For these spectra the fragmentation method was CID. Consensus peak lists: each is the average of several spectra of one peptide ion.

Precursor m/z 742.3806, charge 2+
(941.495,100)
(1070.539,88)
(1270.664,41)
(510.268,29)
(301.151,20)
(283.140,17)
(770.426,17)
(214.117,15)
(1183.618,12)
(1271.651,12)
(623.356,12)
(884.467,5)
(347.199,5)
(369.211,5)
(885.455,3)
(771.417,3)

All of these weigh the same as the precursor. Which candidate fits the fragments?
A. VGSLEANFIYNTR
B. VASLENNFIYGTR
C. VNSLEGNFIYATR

Option: C; peptide: VNSLEGNFIYATR. Tally of matched b and y ions: 0 for A, 0 for B and 11 for C.

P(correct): 0.99
Assignments:
b2: 214.12
b3-H2O: 283.14
b3: 301.15
y3: 347.20
y4: 510.27
y5: 623.36
y6: 770.43
y6 iso1: 771.42
y7: 884.47
y7 iso1: 885.46
y8: 941.50
y9: 1070.54
y10: 1183.62
y11: 1270.66
y11 iso1: 1271.65